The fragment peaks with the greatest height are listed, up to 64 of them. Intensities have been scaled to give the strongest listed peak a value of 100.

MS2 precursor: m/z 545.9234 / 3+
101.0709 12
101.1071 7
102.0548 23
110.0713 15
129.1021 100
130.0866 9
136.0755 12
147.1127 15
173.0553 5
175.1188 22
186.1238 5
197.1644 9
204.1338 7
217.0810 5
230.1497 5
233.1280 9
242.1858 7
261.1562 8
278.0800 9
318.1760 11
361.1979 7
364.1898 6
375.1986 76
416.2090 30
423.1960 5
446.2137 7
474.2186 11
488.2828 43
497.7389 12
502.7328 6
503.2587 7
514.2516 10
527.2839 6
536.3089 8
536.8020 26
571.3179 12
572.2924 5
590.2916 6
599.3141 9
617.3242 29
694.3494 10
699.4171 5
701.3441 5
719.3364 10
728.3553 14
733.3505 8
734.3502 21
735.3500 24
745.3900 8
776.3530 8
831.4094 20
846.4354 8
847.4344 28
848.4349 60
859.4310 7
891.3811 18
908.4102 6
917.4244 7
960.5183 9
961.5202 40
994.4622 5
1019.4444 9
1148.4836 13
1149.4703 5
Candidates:
1. KTWSSEGDQEIGGGGK	99%
Elemental formula: C68H106N20O27 | Calculated mass: 1634.7536 Da | Precursor error: -3.2 ppm | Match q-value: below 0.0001 | Precursor neutral mass: 1634.748 Da | Order not fixed by the main ion series: K1-T2, W3-S4
Assigned peaks: imm(Q) at 101.0709, a1 at 101.1071, imm(E) at 102.0548, y1-18 at 129.1021, y1-17 at 130.0866, y1 at 147.1127, y2-18 at 186.1238, y2 at 204.1338, b2 at 230.1497, y3 at 261.1562, y4 at 318.1760, y8-18^2 at 364.1898, y5 at 375.1986, y6 at 488.2828, b4 at 503.2587, b5 at 590.2916, y7-18 at 599.3141, y7 at 617.3242, b6 at 719.3364, y8-17 at 728.3553, y8 at 745.3900, b7 at 776.3530, b8 at 891.3811, y10 at 917.4244, b9 at 1019.4444, b10 at 1148.4836

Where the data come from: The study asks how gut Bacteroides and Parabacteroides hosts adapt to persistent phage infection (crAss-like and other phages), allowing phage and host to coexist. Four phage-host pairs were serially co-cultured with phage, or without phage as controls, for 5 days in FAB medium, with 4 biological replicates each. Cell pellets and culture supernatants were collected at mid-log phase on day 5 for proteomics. For digestion, trypsin was used. Note that the data were acquired on Orbitrap Exploris 480 with HCD fragmentation.